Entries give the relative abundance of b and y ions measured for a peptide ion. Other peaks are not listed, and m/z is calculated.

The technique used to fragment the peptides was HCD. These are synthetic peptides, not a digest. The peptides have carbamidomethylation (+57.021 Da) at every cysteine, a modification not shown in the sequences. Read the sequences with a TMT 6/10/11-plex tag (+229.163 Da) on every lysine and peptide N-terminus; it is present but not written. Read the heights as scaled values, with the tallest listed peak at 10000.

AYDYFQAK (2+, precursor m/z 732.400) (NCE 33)
<pre>
301.207(3999) [b1]
376.276(3799) [y1]
447.313(3000) [y2]
464.271(2000) [b2]
575.371(2400) [y3]
579.298(10000) [b3]
722.440(2300) [y4]
742.361(2500) [b4]
885.503(4900) [y5]
889.429(1500) [b5]
1000.530(1300) [y6]
1017.488(1700) [b6]
1088.525(900) [b7]
1163.593(1801) [y7]
</pre>

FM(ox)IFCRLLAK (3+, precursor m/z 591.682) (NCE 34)
<pre>
376.276(7100) [y1]
377.239(2900) [b1]
415.295(1899) [y5^2]
447.313(10000) [y2]
524.274(1700) [b2]
550.783(5801) [b6^2]
560.397(8398) [y3]
568.844(1300) [y7^2]
625.386(2100) [y8^2]
637.358(3101) [b3]
673.481(5400) [y4]
698.904(2300) [y9^2]
699.385(2100) [b9^2]
784.427(2700) [b4]
</pre>

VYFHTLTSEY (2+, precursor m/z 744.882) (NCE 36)
<pre>
182.081(400) [y1]
329.239(1100) [b1]
439.242(5601) [b5^2]
492.302(3401) [b2]
495.784(500) [b6^2]
546.308(300) [b7^2]
589.824(200) [b8^2]
639.370(10000) [b3]
654.345(100) [b9^2]
776.429(2200) [b4]
877.477(800) [b5]
990.561(200) [b6]
</pre>

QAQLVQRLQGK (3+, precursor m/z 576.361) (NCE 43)
<pre>
358.229(5801) [b1]
376.276(5000) [y1]
429.266(3899) [b2]
433.297(5400) [y2]
527.322(1100) [b7^2]
529.338(1600) [y7^2]
557.324(10000) [b3]
561.356(4199) [y3]
585.880(500) [y8^2]
649.909(600) [y9^2]
670.409(6201) [b4]
674.440(3601) [y4]
685.427(2900) [y10^2]
769.477(2500) [b5]
897.536(800) [b6]
1369.848(600) [y10]
</pre>

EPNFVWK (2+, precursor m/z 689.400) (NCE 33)
<pre>
359.213(10000) [b1]
376.276(2400) [y1]
456.266(300) [b2]
510.297(1200) [y6^2]
562.355(3899) [y2]
570.308(600) [b3]
661.423(1600) [y3]
717.377(1200) [b4]
808.492(800) [y4]
816.445(1899) [b5]
922.535(300) [y5]
1002.525(700) [b6]
1019.588(7300) [y6]
</pre>